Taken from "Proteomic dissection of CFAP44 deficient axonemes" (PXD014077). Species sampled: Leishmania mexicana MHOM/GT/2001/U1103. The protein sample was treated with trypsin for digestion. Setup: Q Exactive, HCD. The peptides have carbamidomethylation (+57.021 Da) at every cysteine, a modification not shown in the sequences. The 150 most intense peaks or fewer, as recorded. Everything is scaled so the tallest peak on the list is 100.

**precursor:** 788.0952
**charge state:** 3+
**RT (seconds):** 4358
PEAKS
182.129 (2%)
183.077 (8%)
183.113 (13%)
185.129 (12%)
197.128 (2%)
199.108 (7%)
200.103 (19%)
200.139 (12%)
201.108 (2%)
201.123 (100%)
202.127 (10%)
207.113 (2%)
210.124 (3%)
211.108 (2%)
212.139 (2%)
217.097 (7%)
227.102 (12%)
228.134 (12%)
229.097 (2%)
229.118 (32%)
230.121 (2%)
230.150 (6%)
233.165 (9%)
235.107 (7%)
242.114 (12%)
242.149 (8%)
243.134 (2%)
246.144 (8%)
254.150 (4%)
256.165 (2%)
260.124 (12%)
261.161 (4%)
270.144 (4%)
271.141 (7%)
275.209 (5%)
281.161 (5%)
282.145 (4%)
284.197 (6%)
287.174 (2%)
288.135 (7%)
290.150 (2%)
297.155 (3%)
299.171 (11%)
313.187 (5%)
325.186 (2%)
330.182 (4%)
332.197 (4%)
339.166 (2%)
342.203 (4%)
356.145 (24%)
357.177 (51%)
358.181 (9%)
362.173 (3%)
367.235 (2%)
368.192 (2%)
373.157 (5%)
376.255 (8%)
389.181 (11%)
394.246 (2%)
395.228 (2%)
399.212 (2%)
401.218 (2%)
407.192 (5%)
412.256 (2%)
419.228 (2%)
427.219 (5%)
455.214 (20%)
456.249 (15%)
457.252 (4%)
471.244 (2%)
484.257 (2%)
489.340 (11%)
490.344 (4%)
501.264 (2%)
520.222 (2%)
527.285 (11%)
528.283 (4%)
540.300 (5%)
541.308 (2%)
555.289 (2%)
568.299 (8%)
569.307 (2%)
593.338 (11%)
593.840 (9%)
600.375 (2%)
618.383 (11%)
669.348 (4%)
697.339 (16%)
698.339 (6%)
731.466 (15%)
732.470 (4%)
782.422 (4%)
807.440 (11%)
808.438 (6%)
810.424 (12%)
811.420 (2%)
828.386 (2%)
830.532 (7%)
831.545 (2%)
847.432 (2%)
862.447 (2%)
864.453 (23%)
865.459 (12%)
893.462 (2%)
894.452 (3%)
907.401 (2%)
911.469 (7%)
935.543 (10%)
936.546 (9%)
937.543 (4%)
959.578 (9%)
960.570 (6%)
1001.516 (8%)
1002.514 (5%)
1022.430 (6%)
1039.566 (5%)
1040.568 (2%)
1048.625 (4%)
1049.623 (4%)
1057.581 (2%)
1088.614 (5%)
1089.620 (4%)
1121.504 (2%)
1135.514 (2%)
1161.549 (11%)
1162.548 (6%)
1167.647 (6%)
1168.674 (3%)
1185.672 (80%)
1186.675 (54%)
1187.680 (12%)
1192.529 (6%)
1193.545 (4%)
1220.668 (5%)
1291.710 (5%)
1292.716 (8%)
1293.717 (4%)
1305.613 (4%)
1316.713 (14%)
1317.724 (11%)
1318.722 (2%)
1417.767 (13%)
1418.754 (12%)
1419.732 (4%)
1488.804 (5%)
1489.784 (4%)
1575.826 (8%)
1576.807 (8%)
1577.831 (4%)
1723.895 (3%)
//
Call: DIQVALFSATMPEEVLELTKK (prob. 99%)
Elemental formula: C106H176N24O34S; Theoretical neutral mass: 2361.2501 Da; Precursor mass error: +5.8 ppm; Intensity explained: 66%; Bonds covered: 17 of 20; Protein: Probable eukaryotic initiation factor 4A (LMXM_01_0770, E9AJG4); Neutral mass: 2361.264 Da
Peak annotations: y2 = 275.209, y3 = 376.255, y4 = 489.340, y5 = 618.383, y6 = 731.466, y7 = 830.532, y8 = 959.578, y9 = 1088.614, y10 = 1185.672, y10 2+ = 593.338, y11 = 1316.713, y12 = 1417.767, y13 = 1488.804, y14 = 1575.826, b2 = 229.118, b3 = 357.177, b4 = 456.249, b5 = 527.285, y5-H2O = 600.375, y10-H2O = 1167.647, b2-H2O = 211.108, b3-H2O = 339.166, a2 = 201.123, prec-NH3 3+ = 782.422, internal AL = 185.129, internal PE-CO = 199.108, internal QV-CO = 200.139, internal FS-CO = 207.113, internal TK-H2O = 212.139, internal FS-H2O = 217.097, internal PE = 227.102, internal QV = 228.134, internal TK = 230.150, internal LF-CO = 233.165, internal FS = 235.107, internal SAT-H2O = 242.114, internal IQ = 242.149, internal LE = 243.134, internal SAT = 260.124, internal LF = 261.161, internal VAL = 284.197, internal QVA = 299.171, internal ALF = 332.197, internal EVL = 342.203, internal PEE = 356.145, internal FSAT = 407.192, internal IQVA = 412.256, internal ALFS = 419.228, internal PEEV = 455.214, internal EEVL = 471.244, internal PEEVL = 568.299, internal PEEVLE = 697.339, a2 isotope = 202.127, b2 isotope = 230.121, b3 isotope = 358.181, b4 isotope = 457.252, y4 isotope = 490.344, internal PEEVL isotope = 569.307, y10 2+ isotope = 593.840, internal PEEVLE isotope = 698.339, y6 isotope = 732.470, y9 isotope = 1089.620, y10 isotope = 1186.675, y10 2nd isotope = 1187.680, y11 isotope = 1317.724, y11 2nd isotope = 1318.722